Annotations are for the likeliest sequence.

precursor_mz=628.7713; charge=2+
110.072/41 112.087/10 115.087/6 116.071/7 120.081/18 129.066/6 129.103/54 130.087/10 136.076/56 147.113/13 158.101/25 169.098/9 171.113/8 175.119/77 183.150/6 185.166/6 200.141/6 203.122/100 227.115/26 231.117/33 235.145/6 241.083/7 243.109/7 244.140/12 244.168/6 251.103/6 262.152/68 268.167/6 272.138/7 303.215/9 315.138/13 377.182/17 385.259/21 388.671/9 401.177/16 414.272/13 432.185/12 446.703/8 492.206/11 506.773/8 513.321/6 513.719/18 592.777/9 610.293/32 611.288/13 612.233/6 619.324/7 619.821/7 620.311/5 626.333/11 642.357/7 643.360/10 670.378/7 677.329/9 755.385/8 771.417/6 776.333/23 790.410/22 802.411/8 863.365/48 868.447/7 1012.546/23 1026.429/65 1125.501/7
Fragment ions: y1 175.119 | y2 262.152 | y3 377.182 | y4 492.206 | y5++ 315.138 | y6 776.333 | y6++ 388.671 | y7 863.365 | y7++ 432.185 | y8 1026.429 | y8++ 513.719 | y9 1125.501 | b2 231.117 | y2-H2O 244.140 | y5-NH3 612.233 | a2 203.122 | internal-YS 251.103 | H immonium 110.072 | R-NH3 immonium 112.087 | F immonium 120.081 | Y immonium 136.076
First choice: MVYSFHDDSR (prob. 0.99)
PTMs: none
Precursor mass error: -0.9 ppm
Intensity explained: 57%
Bonds covered: 9 of 9
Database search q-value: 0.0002
Neutral mass: 1255.528 Da

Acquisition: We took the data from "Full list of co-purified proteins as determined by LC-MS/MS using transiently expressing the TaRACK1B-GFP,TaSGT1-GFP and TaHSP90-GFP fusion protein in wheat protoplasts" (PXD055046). Sampled organism(s): Triticum aestivum. Recorded for this sample: material: protoplasts; genotype: transient expression of TaSGT1-GFP; treatment: bait TaSGT1-GFP; time: 16 h after transfection; extract: immunoprecipitation eluate. The peptides come from proteins digested with trypsin. MS2 fragmentation method: HCD.